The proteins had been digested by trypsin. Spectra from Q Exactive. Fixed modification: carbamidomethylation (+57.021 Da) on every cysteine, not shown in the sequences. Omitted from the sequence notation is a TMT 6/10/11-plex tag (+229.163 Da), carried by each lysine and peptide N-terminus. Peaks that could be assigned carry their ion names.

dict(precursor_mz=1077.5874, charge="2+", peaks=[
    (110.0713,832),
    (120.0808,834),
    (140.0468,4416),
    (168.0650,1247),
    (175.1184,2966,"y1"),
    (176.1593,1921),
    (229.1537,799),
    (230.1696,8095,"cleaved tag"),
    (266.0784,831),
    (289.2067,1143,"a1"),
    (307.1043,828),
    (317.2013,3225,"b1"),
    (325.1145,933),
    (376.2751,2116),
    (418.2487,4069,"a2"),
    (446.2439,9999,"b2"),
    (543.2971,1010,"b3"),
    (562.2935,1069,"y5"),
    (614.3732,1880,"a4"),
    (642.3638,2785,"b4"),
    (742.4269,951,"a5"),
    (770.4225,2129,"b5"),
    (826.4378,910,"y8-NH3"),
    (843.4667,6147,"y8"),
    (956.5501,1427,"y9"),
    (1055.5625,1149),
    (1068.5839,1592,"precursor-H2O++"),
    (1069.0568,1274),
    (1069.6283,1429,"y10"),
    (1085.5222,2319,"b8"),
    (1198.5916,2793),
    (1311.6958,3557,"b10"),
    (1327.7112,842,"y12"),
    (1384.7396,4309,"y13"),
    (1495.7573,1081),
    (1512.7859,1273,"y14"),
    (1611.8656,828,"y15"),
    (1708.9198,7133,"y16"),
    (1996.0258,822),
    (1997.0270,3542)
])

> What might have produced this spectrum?
SEPVQGEELLPALTTANR (confidence 0.99)

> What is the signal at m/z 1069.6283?
Peak at m/z 1069.6283, assigned y10: the last 10 residues (LLPALTTANR), charge 1+.

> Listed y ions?
y1, y5, y8, y9, y10, y12, y13, y14, y15 and y16.